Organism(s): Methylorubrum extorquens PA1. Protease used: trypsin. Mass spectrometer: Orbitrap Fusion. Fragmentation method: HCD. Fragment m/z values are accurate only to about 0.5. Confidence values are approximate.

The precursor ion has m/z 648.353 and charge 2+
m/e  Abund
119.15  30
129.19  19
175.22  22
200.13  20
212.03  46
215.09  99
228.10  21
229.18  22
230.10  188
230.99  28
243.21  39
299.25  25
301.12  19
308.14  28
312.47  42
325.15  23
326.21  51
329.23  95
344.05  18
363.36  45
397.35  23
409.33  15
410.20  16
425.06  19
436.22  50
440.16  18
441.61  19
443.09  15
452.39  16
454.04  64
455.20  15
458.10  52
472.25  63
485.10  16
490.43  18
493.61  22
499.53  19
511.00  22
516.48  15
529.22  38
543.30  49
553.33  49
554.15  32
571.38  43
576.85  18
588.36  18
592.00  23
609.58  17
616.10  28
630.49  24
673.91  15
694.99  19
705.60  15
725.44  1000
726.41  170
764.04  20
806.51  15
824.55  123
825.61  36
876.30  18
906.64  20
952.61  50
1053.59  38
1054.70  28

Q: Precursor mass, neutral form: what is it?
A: M = (m/z − 1.00728) × 2 = 1294.691 Da.

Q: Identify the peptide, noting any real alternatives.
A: EITQVPVAEGPR (0.99)

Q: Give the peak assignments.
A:
m/z 175.22: y_1
m/z 215.09: a_2
m/z 243.21: b_2
m/z 326.21: b_3-H2O
m/z 329.23: y_3
m/z 363.36: y_7++
m/z 472.25: b_4
m/z 529.22: y_5
m/z 543.30: a_5
m/z 553.33: b_5-H2O
m/z 571.38: b_5
m/z 725.44: y_7
m/z 726.41: y_7 isotope
m/z 824.55: y_8
m/z 825.61: y_8 isotope
m/z 952.61: y_9
m/z 1053.59: y_10
m/z 1054.70: y_10 isotope

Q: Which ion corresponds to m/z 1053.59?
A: The ion y_10 gives the peak at m/z 1053.59; it corresponds to the last 10 residues (TQVPVAEGPR), charge 1+.

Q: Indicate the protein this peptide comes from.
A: YncE family protein (BK022_26345, A0A1S1P1Q1), residues 238 to 249 (not unique: other genes encoding it, 1).